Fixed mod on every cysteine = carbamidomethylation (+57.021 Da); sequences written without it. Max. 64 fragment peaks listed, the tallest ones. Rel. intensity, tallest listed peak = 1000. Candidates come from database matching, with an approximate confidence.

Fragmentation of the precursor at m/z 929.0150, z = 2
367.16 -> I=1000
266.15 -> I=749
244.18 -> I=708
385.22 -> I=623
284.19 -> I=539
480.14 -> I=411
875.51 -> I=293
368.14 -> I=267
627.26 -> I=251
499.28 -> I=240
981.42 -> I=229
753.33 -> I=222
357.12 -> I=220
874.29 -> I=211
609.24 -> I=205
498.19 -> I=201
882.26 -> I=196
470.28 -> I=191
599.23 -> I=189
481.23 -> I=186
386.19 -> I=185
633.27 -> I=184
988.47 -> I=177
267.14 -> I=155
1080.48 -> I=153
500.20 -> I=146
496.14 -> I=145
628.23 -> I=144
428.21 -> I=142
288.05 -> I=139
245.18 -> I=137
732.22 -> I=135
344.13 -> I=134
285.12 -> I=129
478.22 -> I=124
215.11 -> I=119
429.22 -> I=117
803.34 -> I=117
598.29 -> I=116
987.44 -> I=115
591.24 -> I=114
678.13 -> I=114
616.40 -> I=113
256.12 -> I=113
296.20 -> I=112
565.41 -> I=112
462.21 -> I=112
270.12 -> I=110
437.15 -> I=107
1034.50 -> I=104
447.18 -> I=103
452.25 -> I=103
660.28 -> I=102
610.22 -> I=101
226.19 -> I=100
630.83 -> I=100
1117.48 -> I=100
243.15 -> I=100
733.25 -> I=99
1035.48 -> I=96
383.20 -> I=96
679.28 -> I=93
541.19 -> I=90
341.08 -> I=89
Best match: PSVTIEPVSYWVAALPK - 99%
Mods: none
Chemical formula: C89H137N19O24
Monoisotopic mass: 1856.0084 Da
Precursor error: +3.8 ppm
Intensity explained: 54%
Backbone bonds with an ion: 10 of 16
Source protein: Zinc chaperone YciC (yciC, P94400)
Position in protein: 310-326
Species: Bacillus subtilis
Peak labels: {"226.19": "y2-H2O", "244.18": "y2", "256.12": "a3", "266.15": "b3-H2O", "284.19": "b3", "357.12": "y3", "367.16": "b4-H2O", "368.14": "b4-H2O+i", "385.22": "b4", "386.19": "b4+i", "428.21": "y4", "470.28": "a5", "480.14": "b5-H2O", "498.19": "b5", "499.28": "y5", "598.29": "y6", "599.23": "a6", "609.24": "b6-H2O", "610.22": "b6-H2O+i", "627.26": "b6", "1034.50": "y9"}

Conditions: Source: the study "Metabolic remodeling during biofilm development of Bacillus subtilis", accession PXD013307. The material is from Bacillus subtilis subsp. subtilis NCIB 3610 = ATCC 6051 = DSM 10. Experimental condition: strain: NCIB 3610; material: pellicle biofilm cells; time: 28 h. Proteolysis was carried out with trypsin. The method of fragmentation was HCD. Fragments were measured at unit resolution, so match them within 0.5 m/z.